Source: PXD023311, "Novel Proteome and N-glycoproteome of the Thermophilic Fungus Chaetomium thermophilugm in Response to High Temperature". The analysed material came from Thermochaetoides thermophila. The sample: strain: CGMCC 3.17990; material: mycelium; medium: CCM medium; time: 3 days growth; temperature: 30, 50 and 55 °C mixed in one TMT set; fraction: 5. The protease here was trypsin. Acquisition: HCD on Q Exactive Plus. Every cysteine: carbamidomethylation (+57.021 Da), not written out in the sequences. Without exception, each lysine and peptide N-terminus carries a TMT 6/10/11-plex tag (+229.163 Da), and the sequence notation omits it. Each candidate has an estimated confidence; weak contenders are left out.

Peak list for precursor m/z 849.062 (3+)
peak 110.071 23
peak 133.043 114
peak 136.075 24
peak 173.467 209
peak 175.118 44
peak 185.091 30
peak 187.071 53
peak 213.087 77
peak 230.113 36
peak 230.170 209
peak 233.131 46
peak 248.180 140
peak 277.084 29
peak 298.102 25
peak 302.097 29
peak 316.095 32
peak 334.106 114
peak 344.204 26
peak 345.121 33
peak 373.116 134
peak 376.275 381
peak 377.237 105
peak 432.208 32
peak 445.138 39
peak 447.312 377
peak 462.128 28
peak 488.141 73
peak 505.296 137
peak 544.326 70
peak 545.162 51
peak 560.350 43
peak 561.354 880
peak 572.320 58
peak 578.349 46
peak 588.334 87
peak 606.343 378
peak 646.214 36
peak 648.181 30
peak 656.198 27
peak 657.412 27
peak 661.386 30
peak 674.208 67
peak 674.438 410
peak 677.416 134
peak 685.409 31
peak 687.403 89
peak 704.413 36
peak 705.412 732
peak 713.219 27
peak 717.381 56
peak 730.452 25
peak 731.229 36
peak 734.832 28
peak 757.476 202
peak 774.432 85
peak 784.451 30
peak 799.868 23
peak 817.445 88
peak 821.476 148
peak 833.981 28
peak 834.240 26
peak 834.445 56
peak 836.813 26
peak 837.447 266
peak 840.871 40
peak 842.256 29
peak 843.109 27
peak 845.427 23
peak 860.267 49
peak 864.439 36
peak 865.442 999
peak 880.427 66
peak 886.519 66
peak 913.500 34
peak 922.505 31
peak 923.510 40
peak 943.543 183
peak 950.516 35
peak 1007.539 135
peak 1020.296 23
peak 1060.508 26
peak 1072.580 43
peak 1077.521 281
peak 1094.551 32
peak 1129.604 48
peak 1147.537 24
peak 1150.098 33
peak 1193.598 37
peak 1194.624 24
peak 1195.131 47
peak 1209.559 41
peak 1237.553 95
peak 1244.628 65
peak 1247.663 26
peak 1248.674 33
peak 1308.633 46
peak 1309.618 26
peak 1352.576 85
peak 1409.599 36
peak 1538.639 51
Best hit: FQTVCPDCN(deam)GEGEM(ox)INAK
Estimated confidence: 99%
Also possible: none close
Modifications: deamidation on N9 and oxidation on M14
Explained intensity: 79%
Cleavages seen: 16 of 17
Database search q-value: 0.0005
Source protein: Mitochondrial protein import protein mas5-like protein (CTHT_0067190, G0SGQ5)
Location: 189-206
Stretches of unproven order: P6-D7
Fragment assignments: [(376.28, "y1"), (447.31, "y2"), (561.35, "y3"), (674.44, "y4"), (821.48, "y5"), (950.52, "y6"), (1007.54, "y7"), (1193.60, "y9"), (1308.63, "y10"), (734.83, "y11 2+"), (840.87, "y13 2+"), (377.24, "b1"), (505.30, "b2"), (606.34, "b3"), (705.41, "b4"), (865.44, "b5"), (1077.52, "b7"), (1237.55, "b8"), (1352.58, "b9"), (1409.60, "b10"), (1538.64, "b11"), (544.33, "y3-NH3"), (657.41, "y4-NH3"), (757.48, "y5-CH4SO"), (886.52, "y6-CH4SO"), (943.54, "y7-CH4SO"), (1072.58, "y8-CH4SO"), (1129.60, "y9-CH4SO"), (1244.63, "y10-CH4SO"), (588.33, "b3-H2O"), (687.40, "b4-H2O"), (578.35, "a3"), (677.42, "a4"), (837.45, "a5"), (1209.56, "a8"), (185.09, "internal PD-CO"), (187.07, "internal GE"), (213.09, "internal PD"), (230.11, "internal QT"), (277.08, "internal EM(ox)"), (302.10, "internal N(deam)GE"), (316.10, "internal GEM(ox)-H2O"), (334.11, "internal GEM(ox)"), (373.12, "internal CPD"), (462.13, "internal CN(deam)GE"), (488.14, "internal PDCN(deam)"), (545.16, "internal PDCN(deam)G"), (674.21, "internal PDCN(deam)GE"), (133.04, "imm C(cam)"), (230.17, "cleaved tag")]